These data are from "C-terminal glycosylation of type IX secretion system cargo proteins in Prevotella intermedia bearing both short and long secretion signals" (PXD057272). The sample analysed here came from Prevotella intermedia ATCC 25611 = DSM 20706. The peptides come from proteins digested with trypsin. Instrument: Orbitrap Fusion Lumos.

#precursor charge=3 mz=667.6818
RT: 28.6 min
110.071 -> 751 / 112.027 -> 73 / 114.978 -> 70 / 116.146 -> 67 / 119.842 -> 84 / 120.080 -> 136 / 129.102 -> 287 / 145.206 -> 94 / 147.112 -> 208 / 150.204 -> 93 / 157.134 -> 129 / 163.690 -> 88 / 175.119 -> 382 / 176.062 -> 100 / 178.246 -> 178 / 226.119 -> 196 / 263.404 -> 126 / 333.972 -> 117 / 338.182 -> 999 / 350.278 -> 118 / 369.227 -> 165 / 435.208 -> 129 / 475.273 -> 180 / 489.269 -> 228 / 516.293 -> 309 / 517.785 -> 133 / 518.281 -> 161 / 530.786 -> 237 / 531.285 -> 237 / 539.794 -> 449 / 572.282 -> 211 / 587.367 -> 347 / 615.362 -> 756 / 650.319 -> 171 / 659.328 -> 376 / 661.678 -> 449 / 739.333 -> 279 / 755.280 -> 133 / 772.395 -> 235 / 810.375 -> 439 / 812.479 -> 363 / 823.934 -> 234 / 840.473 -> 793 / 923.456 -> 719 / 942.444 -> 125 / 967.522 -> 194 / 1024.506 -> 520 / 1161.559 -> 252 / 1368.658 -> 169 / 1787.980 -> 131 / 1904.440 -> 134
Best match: RVP[Oxidation]FVPQHTLAANTDYR
Match probability: 70%
Peak assignments: 110.07 (immonium H), 120.08 (b2-NH3++), 175.12 (y1+), 226.12 (internal PQ), 338.18 (y2+), 369.23 (b3+), 489.27 (b8++), 516.29 (b4+), 530.79 (b9-H2O++), 531.29 (b9-NH3++), 539.79 (b9++), 572.28 (y10-H2O++), 587.37 (a5+), 615.36 (b5+), 661.68 (parent-H2O+++), 739.33 (y6+), 810.38 (y7+), 812.48 (a7+), 840.47 (b7+), 923.46 (y8+), 1024.51 (y9+), 1161.56 (y10+), 1368.66 (y12-H2O+)